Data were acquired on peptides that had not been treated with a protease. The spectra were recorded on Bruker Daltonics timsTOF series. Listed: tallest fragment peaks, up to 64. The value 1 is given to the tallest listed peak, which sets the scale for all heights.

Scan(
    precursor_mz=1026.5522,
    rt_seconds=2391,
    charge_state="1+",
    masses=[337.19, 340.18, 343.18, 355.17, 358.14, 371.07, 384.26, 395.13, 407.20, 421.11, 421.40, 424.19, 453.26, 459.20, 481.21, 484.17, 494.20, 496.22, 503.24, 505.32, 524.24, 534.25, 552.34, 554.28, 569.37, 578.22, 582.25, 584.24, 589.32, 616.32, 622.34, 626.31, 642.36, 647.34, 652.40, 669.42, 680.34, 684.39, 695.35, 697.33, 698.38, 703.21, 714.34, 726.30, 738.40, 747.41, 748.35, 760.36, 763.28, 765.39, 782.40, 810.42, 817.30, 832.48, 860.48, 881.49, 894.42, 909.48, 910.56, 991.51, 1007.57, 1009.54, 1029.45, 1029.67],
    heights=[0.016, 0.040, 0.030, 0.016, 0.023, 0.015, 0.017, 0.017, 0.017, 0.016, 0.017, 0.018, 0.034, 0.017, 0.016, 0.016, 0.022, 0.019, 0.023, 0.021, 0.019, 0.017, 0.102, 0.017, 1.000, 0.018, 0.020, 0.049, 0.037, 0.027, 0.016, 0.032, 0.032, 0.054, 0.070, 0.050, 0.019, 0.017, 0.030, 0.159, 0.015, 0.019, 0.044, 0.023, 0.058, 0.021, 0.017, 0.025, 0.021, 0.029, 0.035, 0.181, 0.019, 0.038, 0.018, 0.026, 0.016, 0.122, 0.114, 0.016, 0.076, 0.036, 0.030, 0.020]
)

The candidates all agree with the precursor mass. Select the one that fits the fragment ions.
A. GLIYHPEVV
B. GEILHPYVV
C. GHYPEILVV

C - GHYPEILVV. Count of matched b and y ions: 2 for A, 3 for B and 7 for C.

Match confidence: 99%
Labelled peaks:
ion	m/z
b7	810.42
b6	697.33
b8	909.48
int PEILV	552.34
y6	669.42
b5	584.24
int PEI	340.18
y7	832.48
precursor-17	1009.54
int PEIL	453.26
a8	881.49
int YPEI	503.24
b3	358.14